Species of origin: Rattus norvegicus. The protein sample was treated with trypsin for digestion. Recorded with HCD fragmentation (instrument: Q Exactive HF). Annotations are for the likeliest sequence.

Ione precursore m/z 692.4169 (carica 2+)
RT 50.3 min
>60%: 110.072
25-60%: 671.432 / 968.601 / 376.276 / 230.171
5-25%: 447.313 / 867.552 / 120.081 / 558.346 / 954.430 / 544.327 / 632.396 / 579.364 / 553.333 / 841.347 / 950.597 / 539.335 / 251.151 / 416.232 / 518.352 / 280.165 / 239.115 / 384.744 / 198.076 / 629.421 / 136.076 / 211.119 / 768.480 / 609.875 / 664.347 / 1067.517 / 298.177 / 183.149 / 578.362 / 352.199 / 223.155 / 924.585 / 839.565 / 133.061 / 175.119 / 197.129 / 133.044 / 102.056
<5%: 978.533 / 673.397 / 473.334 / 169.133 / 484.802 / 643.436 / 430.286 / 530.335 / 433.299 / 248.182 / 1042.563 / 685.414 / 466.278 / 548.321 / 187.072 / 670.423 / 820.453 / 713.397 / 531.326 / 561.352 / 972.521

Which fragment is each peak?
416.232 y3+; 713.397 y6+; 430.286 b2+; 558.346 b3+; 671.432 b4+; 768.480 b5+; 867.552 b6+; 968.601 b7+; 553.333 b8++; 609.875 b9++; 950.597 b7-H2O+; 544.327 b8-H2O++; 643.436 a4+; 169.133 internal PV-CO; 197.129 internal PV; 211.119 internal TH-CO; 223.155 internal HL-CO; 239.115 internal TH; 251.151 internal HL; 280.165 internal PVT-H2O; 298.177 internal PVT; 352.199 internal THL; 548.321 internal PVTHL; 110.072 Imm-H; 120.081 Imm-F; 230.171 cleaved tag

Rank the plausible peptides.
(+229.16)-SIQLPVTHLF
ID confidence: confident

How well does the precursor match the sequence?
Calculation gives m/z 692.4135, hence an error of +4.9 ppm.

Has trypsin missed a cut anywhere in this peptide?
None.